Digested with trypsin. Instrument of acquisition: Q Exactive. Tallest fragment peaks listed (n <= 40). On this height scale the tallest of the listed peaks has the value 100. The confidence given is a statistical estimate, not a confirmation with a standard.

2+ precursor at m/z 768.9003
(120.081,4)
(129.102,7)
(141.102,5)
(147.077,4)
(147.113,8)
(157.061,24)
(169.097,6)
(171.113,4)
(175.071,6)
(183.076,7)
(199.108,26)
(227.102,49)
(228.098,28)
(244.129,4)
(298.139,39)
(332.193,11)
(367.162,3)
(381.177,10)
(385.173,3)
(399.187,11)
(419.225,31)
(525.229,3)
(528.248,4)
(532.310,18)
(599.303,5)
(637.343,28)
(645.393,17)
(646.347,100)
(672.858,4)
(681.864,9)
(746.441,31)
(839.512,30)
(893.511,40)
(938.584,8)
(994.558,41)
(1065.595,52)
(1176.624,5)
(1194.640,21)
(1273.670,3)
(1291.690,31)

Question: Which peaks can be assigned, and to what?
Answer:
147.113: y1+ +K
332.193: y3+ +GQ
419.225: y4+ +S
532.310: y5+ +L
645.393: y6+ +L
746.441: y7+ +T
893.511: y8+ +F
994.558: y9+ +T
1065.595: y10+ +A
1194.640: y11+ +E
1291.690: y12+ +P
646.347: y12++
681.864: y13++ +A
175.071: b2+ +SS
129.102: y1-H2O+
1176.624: y11-H2O+
1273.670: y12-H2O+
637.343: y12-H2O++
672.858: y13-H2O++
157.061: b2-H2O+
228.098: b3-H2O+
525.229: b6-H2O+
147.077: a2+
141.102: internal AP-CO
169.097: internal AP
199.108: internal PE-CO
227.102: internal PE
298.139: internal APE
385.173: internal SAPE
399.187: internal PEAT
120.081: imm F

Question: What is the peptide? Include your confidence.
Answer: SSAPEATFTLLSGQK
How sure: secure

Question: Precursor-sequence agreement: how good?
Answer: Error in ppm: +1.9 (calculated m/z 768.8988).